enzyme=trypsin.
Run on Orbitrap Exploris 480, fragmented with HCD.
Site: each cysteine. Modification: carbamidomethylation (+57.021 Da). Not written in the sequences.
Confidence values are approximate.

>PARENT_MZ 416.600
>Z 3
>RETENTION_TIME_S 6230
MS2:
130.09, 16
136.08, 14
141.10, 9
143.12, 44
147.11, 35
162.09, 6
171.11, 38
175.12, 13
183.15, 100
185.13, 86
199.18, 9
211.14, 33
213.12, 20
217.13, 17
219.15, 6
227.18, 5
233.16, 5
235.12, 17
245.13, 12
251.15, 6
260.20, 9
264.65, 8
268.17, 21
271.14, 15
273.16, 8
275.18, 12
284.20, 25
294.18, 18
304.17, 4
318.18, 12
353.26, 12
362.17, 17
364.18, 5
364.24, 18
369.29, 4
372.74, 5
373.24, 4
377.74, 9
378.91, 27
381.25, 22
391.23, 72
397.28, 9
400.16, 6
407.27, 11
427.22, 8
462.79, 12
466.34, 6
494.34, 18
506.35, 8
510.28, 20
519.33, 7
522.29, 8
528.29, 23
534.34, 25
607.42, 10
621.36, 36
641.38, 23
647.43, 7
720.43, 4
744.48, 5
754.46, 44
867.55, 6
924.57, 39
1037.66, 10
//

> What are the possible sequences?
* LPLGILIHPFK (99%)

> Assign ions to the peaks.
{"y1": 147.11, "y2": 294.18, "y3": 391.23, "y4": 528.29, "y4^2": 264.65, "y5": 641.38, "y6": 754.46, "y6^2": 377.74, "y7": 867.55, "y8": 924.57, "y8^2": 462.79, "y9": 1037.66, "y9^2": 519.33, "y10^3": 378.91, "b2": 211.14, "b4": 381.25, "b5": 494.34, "b6": 607.42, "y1-NH3": 130.09, "y4-H2O": 510.28, "a2": 183.15, "a4": 353.26, "a5": 466.34, "LG-CO internal": 143.12, "LG internal": 171.11, "IL-CO internal": 199.18, "PF-CO internal": 217.13, "IL internal": 227.18, "HP internal": 235.12, "PF internal": 245.13, "IH internal": 251.15, "PLG internal": 268.17, "LGI internal": 284.20, "LIH internal": 364.24, "LGIL internal": 397.28}